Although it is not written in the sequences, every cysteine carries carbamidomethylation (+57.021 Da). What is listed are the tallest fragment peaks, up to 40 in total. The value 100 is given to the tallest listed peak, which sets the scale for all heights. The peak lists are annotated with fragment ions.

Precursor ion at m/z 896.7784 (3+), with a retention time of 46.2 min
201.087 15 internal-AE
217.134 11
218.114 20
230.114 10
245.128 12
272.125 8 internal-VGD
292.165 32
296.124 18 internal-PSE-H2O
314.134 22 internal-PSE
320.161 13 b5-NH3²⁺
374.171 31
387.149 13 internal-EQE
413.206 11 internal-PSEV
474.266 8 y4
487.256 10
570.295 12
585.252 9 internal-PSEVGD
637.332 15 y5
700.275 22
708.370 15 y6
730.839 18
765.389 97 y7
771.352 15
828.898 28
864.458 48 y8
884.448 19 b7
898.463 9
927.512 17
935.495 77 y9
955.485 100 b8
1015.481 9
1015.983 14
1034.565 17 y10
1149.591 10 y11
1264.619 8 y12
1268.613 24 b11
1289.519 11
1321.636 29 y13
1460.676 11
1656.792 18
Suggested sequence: IEQERDLAPSEVGDDVAVGAYVAER, confident
Monoisotopic mass: 2687.3039 Da; Matched intensity: 65%; Precursor neutral mass: 2687.313 Da

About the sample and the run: Species of origin: Streptomyces peucetius subsp. caesius. Proteolysis: trypsin. Fragmentation by HCD; spectra measured on Q Exactive HF.